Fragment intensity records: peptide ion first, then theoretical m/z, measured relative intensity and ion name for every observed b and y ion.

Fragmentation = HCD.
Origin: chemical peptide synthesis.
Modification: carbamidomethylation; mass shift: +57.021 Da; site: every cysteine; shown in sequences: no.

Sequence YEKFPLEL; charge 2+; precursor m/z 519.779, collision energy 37
[132.102,999] "y1", [261.145,130] "y2"
[284.642,29] "b4 2+", [293.113,261] "b2"
[333.168,116] "b5 2+", [374.229,43] "y3"
[421.208,246] "b3", [471.281,507] "y4"
[568.277,970] "b4", [618.350,130] "y5"
[665.329,217] "b5", [746.445,116] "y6"
[778.413,101] "b6", [875.487,29] "y7"
[907.456,29] "b7"

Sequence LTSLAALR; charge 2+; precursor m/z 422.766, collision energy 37
[175.119,430] "y1", [215.139,120] "b2"
[288.203,80] "y2", [302.171,20] "b3"
[359.240,170] "y3", [430.277,609] "y4"
[543.361,240] "y5", [630.393,999] "y6"
[731.441,420] "y7"

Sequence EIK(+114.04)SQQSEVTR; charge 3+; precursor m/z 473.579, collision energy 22
[175.119,40] "y1", [243.134,70] "b2"
[252.642,10] "y4 2+", [276.167,140] "y2"
[296.158,100] "y5 2+", [360.188,90] "y6 2+"
[375.235,360] "y3", [414.714,50] "b6 2+"
[424.217,20] "y7 2+", [458.230,70] "b7 2+"
[467.733,70] "y8 2+", [485.272,30] "b3"
[504.278,420] "y4", [522.751,10] "b8 2+"
[572.304,10] "b4", [588.802,490] "y9 2+"
[591.310,999] "y5", [645.344,20] "y10 2+"
[700.362,30] "b5", [719.368,270] "y6"
[828.421,10] "b6"

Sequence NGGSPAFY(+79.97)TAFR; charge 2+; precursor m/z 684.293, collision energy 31
[172.072,190] "b2", [175.119,70] "y1"
[229.093,180] "b3", [316.125,140] "b4"
[322.187,50] "y2", [393.224,40] "y3"
[442.689,30] "y6 2+", [478.207,20] "y7 2+"
[494.272,80] "y4", [526.734,889] "y8 2+"
[570.250,70] "y9 2+", [737.302,220] "y5"
[884.370,420] "y6", [955.407,310] "y7"
[1052.460,999] "y8", [1139.492,80] "y9"
[1196.514,30] "y10"